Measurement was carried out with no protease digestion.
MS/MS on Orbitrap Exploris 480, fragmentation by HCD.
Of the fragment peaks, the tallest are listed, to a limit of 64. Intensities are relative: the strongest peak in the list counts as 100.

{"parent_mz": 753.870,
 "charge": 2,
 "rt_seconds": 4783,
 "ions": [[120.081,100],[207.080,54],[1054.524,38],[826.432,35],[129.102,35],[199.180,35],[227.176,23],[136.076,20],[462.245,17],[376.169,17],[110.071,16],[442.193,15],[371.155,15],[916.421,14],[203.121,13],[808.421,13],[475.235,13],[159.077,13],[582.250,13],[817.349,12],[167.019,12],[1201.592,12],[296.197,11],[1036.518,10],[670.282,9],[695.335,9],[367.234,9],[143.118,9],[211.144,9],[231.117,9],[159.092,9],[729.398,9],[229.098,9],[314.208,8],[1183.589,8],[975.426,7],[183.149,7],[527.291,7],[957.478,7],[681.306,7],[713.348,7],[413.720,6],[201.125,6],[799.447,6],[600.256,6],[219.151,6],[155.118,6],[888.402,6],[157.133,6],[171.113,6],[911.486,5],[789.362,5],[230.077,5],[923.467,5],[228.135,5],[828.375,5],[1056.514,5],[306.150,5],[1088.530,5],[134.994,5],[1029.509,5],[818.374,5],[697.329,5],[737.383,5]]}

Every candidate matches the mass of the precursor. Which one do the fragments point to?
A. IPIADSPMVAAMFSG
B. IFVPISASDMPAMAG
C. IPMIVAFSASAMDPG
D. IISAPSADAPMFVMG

Pick D, IISAPSADAPMFVMG. b and y ions matched: 1 for A, 0 for B, 1 for C and 8 for D.

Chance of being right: 0.99
Peak annotations: 120.081 imm(F) | 159.077 internal-SA | 199.180 a(2)+ | 201.125 internal-IS | 203.121 internal-VM-CO | 207.080 y(2)+ | 227.176 b(2)+ | 231.117 internal-VM | 296.197 b(3)-H2O+ | 306.150 y(3)+ | 314.208 b(3)+ | 367.234 b(4)-H2O+ | 371.155 internal-PSAD | 376.169 internal-PMF | 442.193 internal-PSADA | 475.235 internal-PMFV | 681.306 y(6)+ | 737.383 b(8)-H2O+ | 808.421 b(9)-H2O+ | 826.432 b(9)+ | 1036.518 b(11)-H2O+ | 1054.524 b(11)+ | 1183.589 b(12)-H2O+ | 1201.592 b(12)+